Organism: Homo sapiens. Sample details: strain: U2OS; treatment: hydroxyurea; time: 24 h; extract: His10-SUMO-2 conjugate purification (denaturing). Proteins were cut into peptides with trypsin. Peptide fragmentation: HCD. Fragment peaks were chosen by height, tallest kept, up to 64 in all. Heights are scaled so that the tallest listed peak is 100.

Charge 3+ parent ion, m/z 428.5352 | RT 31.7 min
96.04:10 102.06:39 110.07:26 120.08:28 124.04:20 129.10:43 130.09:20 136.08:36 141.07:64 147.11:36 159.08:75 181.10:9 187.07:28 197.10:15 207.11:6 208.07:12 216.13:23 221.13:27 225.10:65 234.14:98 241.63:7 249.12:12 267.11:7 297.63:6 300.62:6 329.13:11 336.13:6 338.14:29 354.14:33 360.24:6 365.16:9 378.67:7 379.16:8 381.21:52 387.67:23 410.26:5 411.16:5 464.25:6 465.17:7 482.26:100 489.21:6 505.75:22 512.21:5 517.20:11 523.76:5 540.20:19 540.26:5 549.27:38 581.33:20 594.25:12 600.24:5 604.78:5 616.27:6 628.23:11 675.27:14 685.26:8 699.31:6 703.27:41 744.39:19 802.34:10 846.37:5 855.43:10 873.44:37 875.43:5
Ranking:
1. GESHEYVTFSK [99%]
Modified residues: none; Bond coverage: 9 of 10; From protein: Zinc finger protein Rlf (RLF, Q13129); Neutral mass: 1282.584 Da; Order not shown by the fragments: G1-E2
Peaks accounted for: 147.11 -> y1; 234.14 -> y2; 381.21 -> y3; 482.26 -> y4; 241.63 -> y4²⁺; 581.33 -> y5; 744.39 -> y6; 873.44 -> y7; 505.75 -> y8²⁺; 549.27 -> y9²⁺; 187.07 -> b2; 411.16 -> b4; 703.27 -> b6; 802.34 -> b7; 129.10 -> y1-H2O; 130.09 -> y1-NH3; 216.13 -> y2-H2O; 464.25 -> y4-H2O; 855.43 -> y7-H2O; 540.26 -> y9-H2O²⁺; 604.78 -> y10-H2O²⁺; 685.26 -> b6-H2O; 159.08 -> a2; 675.27 -> a6; 197.10 -> int. SH-CO; 221.13 -> int. TF-CO; 225.10 -> int. SH; 249.12 -> int. TF; 267.11 -> int. HE; 336.13 -> int. ESH-H2O; 354.14 -> int. ESH; 517.20 -> int. SHEY; 102.06 -> imm E; 110.07 -> imm H; 120.08 -> imm F; 136.08 -> imm Y